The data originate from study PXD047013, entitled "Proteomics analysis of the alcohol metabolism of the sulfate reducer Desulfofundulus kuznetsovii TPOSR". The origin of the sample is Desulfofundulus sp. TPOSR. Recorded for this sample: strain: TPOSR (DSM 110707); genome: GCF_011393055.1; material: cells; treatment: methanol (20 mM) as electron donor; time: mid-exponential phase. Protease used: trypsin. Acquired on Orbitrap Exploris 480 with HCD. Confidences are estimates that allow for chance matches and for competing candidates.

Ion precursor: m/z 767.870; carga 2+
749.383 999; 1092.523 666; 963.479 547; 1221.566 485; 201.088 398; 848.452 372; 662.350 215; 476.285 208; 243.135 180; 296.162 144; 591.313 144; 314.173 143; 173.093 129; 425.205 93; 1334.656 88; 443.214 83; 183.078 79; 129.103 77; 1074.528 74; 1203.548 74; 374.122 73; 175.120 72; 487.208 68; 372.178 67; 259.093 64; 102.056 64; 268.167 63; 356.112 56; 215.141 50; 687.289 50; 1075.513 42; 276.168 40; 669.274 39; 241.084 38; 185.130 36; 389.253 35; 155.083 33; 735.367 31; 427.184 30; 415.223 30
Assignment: EALEEDVSADSLTR
ID confidence: confident
Modified residues: none; Calculated monoisotopic mass: 1533.7158 Da; Precursor neutral mass: 1533.725 Da
What each peak is: a1 = 102.056 | a2 = 173.093 | y1 = 175.120 | b2-H2O = 183.078 | int(AL) = 185.130 | b2 = 201.088 | int(LT) = 215.141 | int(EE-H2O) = 241.084 | int(LE) = 243.135 | int(EE) = 259.093 | y2 = 276.168 | b3-H2O = 296.162 | b3 = 314.173 | int(EED-H2O) = 356.112 | int(LEE) = 372.178 | int(EED) = 374.122 | y3 = 389.253 | a4 = 415.223 | b4-H2O = 425.205 | b4 = 443.214 | y4 = 476.285 | int(LEED) = 487.208 | y5 = 591.313 | y6 = 662.350 | b6-H2O = 669.274 | b6 = 687.289 | y7 = 749.383 | y8 = 848.452 | y9 = 963.479 | y10 = 1092.523 | y11-H2O = 1203.548 | y11 = 1221.566 | y12 = 1334.656